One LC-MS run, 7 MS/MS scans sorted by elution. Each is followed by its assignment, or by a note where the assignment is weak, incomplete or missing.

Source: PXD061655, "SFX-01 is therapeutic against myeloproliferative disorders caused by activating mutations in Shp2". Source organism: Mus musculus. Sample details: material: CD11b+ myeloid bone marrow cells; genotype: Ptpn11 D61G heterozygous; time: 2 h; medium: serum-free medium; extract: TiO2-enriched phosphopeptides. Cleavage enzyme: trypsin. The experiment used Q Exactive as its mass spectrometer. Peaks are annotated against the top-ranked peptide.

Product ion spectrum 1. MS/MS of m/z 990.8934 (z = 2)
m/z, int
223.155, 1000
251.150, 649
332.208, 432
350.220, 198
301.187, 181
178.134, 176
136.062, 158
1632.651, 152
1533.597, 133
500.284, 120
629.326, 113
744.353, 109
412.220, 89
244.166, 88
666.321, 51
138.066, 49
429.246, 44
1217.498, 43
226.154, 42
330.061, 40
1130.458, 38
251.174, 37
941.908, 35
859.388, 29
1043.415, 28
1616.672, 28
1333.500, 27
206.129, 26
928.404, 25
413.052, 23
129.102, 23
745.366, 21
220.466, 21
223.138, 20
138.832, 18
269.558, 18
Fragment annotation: y2 (244.166) | y3 (301.187) | y4 (429.246) | y5 (500.284) | y6 (629.326) | y7 (744.353) | y8 (859.388) | b2 (251.150) | b3 (350.220) | b6 (666.321) | y1-H2O (129.102) | y2-H2O (226.154) | y4-NH3 (412.220) | y9-H3PO4 (928.404) | y11-H3PO4 (1130.458) | y12-H3PO4 (1217.498) | y15-H3PO4 (1533.597) | y16-H3PO4 (1632.651) | b3-H2O (332.208) | a2 (223.155) | precursor-H3PO4 2+ (941.908)
Potential peptides: {"HIVSNDSSDS(+79.97)DDEAQGPK": 0.65, "HIVSNDSS(+79.97)DSDDEAQGPK": 0.25, "HIVSNDS(+79.97)SDSDDEAQGPK": 0.05}
The fragments leave the site open.
Source protein: Cytosolic phospholipase A2 (Pla2g4a, P47713)

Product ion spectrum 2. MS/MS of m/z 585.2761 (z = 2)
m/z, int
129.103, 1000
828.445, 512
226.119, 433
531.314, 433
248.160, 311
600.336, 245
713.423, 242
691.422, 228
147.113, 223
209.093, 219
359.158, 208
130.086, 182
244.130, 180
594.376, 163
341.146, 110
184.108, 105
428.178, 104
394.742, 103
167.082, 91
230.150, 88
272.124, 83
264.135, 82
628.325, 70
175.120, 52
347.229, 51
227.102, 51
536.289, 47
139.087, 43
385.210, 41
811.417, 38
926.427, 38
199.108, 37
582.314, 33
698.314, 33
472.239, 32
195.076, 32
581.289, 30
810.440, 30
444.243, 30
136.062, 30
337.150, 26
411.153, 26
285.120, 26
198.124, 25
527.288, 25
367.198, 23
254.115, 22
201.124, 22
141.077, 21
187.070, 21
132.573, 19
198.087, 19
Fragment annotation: y1 (147.113) | y2 (248.160) | y3 (347.229) | y5 (531.314) | y6 (698.314) | y8 (926.427) | b2 (244.130) | b3 (359.158) | b4 (472.239) | y1-H2O (129.103) | y1-NH3 (130.086) | y2-H2O (230.150) | y6-H3PO4 (600.336) | y7-H3PO4 (713.423) | y8-H3PO4 (828.445) | b2-H2O (226.119) | b2-NH3 (227.102) | b3-H2O (341.146) | a4 (444.243) | precursor-H3PO4 2+ (536.289) | int VT (201.124) | int PSVT (385.210)
Potential peptides: {"DKDIS(+79.97)PSVTK": 0.99}
Modified residues: phosphorylation on S5
Theoretical neutral mass: 1168.5377 Da
Error: -0.0 ppm
Bond coverage: 7 of 9
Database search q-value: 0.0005
Source protein: RING1 and YY1-binding protein (Rybp, Q8CCI5)

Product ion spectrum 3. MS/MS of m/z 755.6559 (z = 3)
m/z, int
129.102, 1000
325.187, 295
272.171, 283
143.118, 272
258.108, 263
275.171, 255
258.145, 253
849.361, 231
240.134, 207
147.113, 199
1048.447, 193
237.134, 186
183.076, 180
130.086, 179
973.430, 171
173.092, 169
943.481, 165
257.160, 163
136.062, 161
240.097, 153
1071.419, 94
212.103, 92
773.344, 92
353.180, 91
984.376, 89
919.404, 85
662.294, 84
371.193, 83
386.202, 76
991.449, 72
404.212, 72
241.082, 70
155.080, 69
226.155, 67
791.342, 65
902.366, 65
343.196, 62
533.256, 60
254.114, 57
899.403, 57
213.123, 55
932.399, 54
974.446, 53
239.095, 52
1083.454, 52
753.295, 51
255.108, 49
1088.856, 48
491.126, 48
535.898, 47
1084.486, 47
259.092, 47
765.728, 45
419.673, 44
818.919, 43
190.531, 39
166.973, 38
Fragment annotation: y1 (147.113) | y2 (275.171) | y3 (404.212) | y4 (533.256) | y5 (662.294) | y6 (791.342) | y7 (919.404) | y8 (1048.447) | b3 (258.108) | b4 (371.193) | y1-H2O (129.102) | y1-NH3 (130.086) | y2-H2O (257.160) | y2-NH3 (258.145) | y3-H2O (386.202) | y7-NH3 (902.366) | y14-H3PO4 2+ (849.361) | b2-H2O (183.076) | b3-H2O (240.097) | b4-H2O (353.180) | b10-H3PO4 (991.449) | b10-H2O (1071.419) | a2 (173.092) | a4 (343.196) | int VH (237.134) | int EE-H2O (241.082) | int EE (259.092) | int HS(+79.97)DA (491.126)
Potential peptides: {"EAGIVHS(+79.97)DAEKEQEEEEQK": 0.99}
Modified residues: phosphorylation on S7
Theoretical neutral mass: 2263.9482 Da
Error: -1.0 ppm
Bond coverage: 10 of 18
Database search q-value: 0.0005
Source protein: Pinin (Pnn, O35691)

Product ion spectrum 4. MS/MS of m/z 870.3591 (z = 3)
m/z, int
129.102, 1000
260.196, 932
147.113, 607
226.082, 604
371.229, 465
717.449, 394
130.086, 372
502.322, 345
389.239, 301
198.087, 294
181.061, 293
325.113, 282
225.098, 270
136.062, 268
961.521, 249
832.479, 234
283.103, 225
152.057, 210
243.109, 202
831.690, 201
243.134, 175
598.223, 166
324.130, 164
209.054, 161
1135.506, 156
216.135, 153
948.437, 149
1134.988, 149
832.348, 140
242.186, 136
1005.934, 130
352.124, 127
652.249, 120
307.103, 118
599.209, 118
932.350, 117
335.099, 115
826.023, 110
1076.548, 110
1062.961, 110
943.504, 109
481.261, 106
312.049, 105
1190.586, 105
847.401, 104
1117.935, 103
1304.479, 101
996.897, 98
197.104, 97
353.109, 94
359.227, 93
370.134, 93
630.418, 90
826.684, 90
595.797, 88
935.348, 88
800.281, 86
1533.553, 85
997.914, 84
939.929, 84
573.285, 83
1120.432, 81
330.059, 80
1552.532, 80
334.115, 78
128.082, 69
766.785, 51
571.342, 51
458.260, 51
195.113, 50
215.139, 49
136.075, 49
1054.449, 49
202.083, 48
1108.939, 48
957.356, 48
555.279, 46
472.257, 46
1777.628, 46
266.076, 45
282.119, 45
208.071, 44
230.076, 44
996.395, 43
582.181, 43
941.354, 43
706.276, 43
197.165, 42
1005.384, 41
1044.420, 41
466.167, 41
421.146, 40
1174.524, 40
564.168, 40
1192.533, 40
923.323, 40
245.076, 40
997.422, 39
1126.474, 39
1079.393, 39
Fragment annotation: y1 (147.113) | y2 (260.196) | y3 (389.239) | y4 (502.322) | y5 (630.418) | y6 (717.449) | y6 2+ (359.227) | y7 (832.479) | y8 (961.521) | y8 2+ (481.261) | y9 (1076.548) | y10 (1190.586) | y10 2+ (595.797) | y16 2+ (997.422) | b2 (243.109) | y1-H2O (129.102) | y1-NH3 (130.086) | y2-H2O (242.186) | y3-H2O (371.229) | y8-H2O (943.504) | y8-H2O 2+ (472.257) | y14-H3PO4 2+ (847.401) | y16-H3PO4 2+ (948.437) | y17-H3PO4 2+ (1005.934) | y18-H3PO4 2+ (1062.961) | y20-H3PO4 2+ (1134.988) | b2-H2O (225.098) | b2-NH3 (226.082) | b3-H2O (282.119) | b3-NH3 (283.103) | b4-NH3 (370.134) | b6-H2O (598.223) | b6-NH3 (599.209) | b8-H2O (800.281) | b9-NH3 (957.356) | b10-NH3 (1120.432) | b18-H3PO4 2+ (1005.384) | int SN (202.083) | int IE-CO (215.139) | int SK (216.135) | int ND (230.076) | int IE (243.134) | int DE (245.076) | int SKIE (458.260) | imm Y (136.075)
Potential peptides: {"QNGSNDSDRYS(+79.97)DNDEDSKIELK": 0.95}
Modified residues: phosphorylation on S11
Theoretical neutral mass: 2608.0562 Da
Error: -0.3 ppm
Bond coverage: 12 of 21
Source protein: Lamina-associated polypeptide 2, isoforms beta/delta/epsilon/gamma (Tmpo, Q61029)

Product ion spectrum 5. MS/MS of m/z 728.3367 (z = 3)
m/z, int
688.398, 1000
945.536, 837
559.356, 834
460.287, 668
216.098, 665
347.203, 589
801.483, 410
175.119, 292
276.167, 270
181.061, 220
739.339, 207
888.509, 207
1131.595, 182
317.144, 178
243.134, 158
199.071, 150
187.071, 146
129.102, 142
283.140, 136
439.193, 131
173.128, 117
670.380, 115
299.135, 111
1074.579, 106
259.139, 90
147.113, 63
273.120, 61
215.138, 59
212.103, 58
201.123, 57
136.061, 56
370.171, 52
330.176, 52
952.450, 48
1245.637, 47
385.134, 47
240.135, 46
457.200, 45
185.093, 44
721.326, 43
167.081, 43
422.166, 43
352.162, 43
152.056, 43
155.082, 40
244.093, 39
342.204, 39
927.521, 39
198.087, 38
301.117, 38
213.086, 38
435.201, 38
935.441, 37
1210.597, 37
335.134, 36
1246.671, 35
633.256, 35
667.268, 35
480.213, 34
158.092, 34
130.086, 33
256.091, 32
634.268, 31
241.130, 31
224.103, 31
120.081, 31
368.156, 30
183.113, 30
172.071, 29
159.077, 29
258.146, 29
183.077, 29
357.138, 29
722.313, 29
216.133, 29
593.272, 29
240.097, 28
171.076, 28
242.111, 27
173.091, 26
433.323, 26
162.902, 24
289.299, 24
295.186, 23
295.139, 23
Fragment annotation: y1 (175.119) | y2 (276.167) | y3 (347.203) | y4 (460.287) | y5 (559.356) | y6 (688.398) | y7 (801.483) | y8 (888.509) | y9 (945.536) | y10 (1074.579) | y11 (1131.595) | y12 (1245.637) | b2 (216.098) | b3 (317.144) | y1-NH3 (158.092) | y2-NH3 (259.139) | y3-NH3 (330.176) | y9-H2O (927.521) | b2-H2O (198.087) | b2-NH3 (199.071) | b3-H2O (299.135) | b4-H2O (370.171) | b5-H3PO4 (457.200) | b8-H3PO4 (739.339) | int PG (155.082) | int GE-CO (159.077) | int NG (172.071) | int TA (173.091) | int SL-CO (173.128) | int SL-H2O (183.113) | int GE (187.071) | int SL (201.123) | int LE-CO (215.138) | int GSL-H2O (240.135) | int LE (243.134) | int GEG (244.093) | int GSL (258.146) | int TNG (273.120) | int PGQ (283.140) | int LEV (342.204)
Potential peptides: {"SQTAS(+79.97)PGQTNGEGSLEVLATR": 0.90, "SQTASPGQT(+79.97)NGEGSLEVLATR": 0.05}
The fragments leave the site open.
Modified residues: phosphorylation on S5
Theoretical neutral mass: 2181.9903 Da
Error: -0.9 ppm
Bond coverage: 14 of 20
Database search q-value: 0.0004
Source protein: PDZ and LIM domain protein 2 (Pdlim2, Q8R1G6)

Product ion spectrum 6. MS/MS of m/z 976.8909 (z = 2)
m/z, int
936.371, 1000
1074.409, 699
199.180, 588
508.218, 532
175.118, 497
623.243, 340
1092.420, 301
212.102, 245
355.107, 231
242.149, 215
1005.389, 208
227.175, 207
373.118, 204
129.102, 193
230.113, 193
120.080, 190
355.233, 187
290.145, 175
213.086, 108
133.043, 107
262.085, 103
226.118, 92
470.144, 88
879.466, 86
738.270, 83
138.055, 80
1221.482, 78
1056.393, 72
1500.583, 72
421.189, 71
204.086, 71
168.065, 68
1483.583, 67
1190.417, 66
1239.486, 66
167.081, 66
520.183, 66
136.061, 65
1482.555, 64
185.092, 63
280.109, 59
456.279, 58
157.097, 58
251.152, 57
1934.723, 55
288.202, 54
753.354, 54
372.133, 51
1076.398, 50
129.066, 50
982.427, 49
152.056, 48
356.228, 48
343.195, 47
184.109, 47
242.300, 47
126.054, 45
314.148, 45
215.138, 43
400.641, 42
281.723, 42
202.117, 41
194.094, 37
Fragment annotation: y1 (175.118) | y2 (290.145) | y3 (421.189) | y4 (508.218) | y5 (623.243) | y6 (738.270) | y8 (936.371) | b2 (227.175) | b3 (355.233) | b4 (456.279) | y9-H3PO4 (1005.389) | y10-H3PO4 (1092.420) | y11-H3PO4 (1239.486) | y13-H3PO4 (1500.583) | a2 (199.180) | int QT-CO (202.117) | int QT-H2O (212.102) | int QT (230.113) | int LQ (242.149) | int TC(+57.02) (262.085) | int LQT (343.195) | imm F (120.080) | imm C(cam) (133.043)
Potential peptides: {"LLQTC(+57.02)FSS(+79.97)PTDDSMDR": 0.95}
Modified residues: carbamidomethylation on C5 and phosphorylation on S8
Theoretical neutral mass: 1951.7693 Da
Error: -1.0 ppm
Bond coverage: 10 of 15
Source protein: Hsp70-binding protein 1 (Hspbp1, Q99P31)

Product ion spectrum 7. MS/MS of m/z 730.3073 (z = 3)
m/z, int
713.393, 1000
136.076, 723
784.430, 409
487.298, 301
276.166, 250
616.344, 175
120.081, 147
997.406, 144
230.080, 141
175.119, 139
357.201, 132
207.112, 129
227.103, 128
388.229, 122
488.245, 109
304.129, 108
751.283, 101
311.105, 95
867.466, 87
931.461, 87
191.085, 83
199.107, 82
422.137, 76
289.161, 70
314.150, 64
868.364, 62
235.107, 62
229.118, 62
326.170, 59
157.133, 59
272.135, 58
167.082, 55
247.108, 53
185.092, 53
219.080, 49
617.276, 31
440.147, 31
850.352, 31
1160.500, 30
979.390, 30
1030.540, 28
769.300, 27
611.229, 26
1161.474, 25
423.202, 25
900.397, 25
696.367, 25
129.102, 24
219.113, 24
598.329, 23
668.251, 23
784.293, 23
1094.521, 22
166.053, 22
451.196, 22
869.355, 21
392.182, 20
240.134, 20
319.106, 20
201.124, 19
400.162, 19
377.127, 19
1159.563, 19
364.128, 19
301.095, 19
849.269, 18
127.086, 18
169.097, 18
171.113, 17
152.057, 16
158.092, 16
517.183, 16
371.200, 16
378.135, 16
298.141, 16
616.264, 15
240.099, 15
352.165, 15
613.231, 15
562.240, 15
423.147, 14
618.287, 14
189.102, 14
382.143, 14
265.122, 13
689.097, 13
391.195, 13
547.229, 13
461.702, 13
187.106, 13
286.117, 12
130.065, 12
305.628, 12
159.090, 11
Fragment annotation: y1 (175.119) | y2 (289.161) | y3 (388.229) | y4 (487.298) | y5 (616.344) | y6 (713.393) | y6 2+ (357.201) | y7 (784.430) | y8 (931.461) | y9 (1094.521) | b2 (235.107) | y1-NH3 (158.092) | y2-NH3 (272.135) | y3-NH3 (371.200) | y5-H2O (598.329) | y6-NH3 (696.367) | y8-CH4SO (867.466) | b3-H3PO4 (304.129) | b4-H3PO4 (451.196) | b5-H3PO4 (611.229) | b6-H3PO4 (668.251) | b7-H3PO4 (769.300) | b7-H2O (849.269) | b8-H3PO4 (868.364) | b9-H3PO4 (997.406) | a2 (207.112) | int AP (169.097) | int M(+15.99)A-CO (191.085) | int PE-CO (199.107) | int TV (201.124) | int M(+15.99)A (219.080) | int PE (227.103) | int VE (229.118) | int APE (298.141) | int C(+57.02)GT-H2O (301.095) | int YM(+15.99) (311.105) | int C(+57.02)GT (319.106) | int PEV (326.170) | int YM(+15.99)A (382.143) | int VEY (392.182) | int EYM(+15.99)-H2O (422.137) | int EYM(+15.99) (440.147) | imm F (120.081) | imm Y (136.076)
Potential peptides: {"AYS(+79.97)FC(+57.02)GTVEYM(+15.99)APEVVNR": 0.95}
Modified residues: phosphorylation on S3, carbamidomethylation on C5 and oxidation on M11
Theoretical neutral mass: 2187.9006 Da
Error: -0.3 ppm
Bond coverage: 10 of 17